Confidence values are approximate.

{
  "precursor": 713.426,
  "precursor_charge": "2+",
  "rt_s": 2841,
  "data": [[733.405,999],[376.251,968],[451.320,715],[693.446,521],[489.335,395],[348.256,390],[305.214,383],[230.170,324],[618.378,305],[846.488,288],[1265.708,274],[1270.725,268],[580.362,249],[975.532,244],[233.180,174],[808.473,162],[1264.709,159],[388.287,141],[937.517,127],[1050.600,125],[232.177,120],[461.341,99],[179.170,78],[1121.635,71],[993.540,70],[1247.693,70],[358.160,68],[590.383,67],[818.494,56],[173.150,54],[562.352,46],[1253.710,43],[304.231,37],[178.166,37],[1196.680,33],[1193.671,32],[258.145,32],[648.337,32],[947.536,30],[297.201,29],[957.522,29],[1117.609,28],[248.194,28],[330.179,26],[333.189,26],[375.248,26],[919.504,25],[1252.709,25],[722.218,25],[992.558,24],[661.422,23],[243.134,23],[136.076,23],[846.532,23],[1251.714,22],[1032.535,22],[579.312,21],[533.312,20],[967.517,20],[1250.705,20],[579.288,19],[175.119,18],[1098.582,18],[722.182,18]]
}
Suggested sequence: [+304.2071]-ALEDLEK[+304.2071]
Conf.: 70%
Other contenders: none found
Interpreted peaks:
243.134,LE internal
305.214,tag ion
348.256,a(1)
358.160,LED internal
376.251,b(1)
451.320,y(1)
461.341,a(2)
489.335,b(2)
562.352,y(2)-H2O
580.362,y(2)
590.383,a(3)
618.378,b(3)
693.446,y(3)
733.405,b(4)
808.473,y(4)
818.494,a(5)
846.488,b(5)
919.504,y(5)-H2O
937.517,y(5)
947.536,a(6)
957.522,b(6)-H2O
975.532,b(6)
1050.600,y(6)

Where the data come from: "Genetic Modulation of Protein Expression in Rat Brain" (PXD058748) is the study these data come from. The specimen is from Rattus norvegicus. Sample conditions: material: whole brain. The proteins underwent trypsin digestion. Instrument: Orbitrap Fusion; fragmentation: HCD.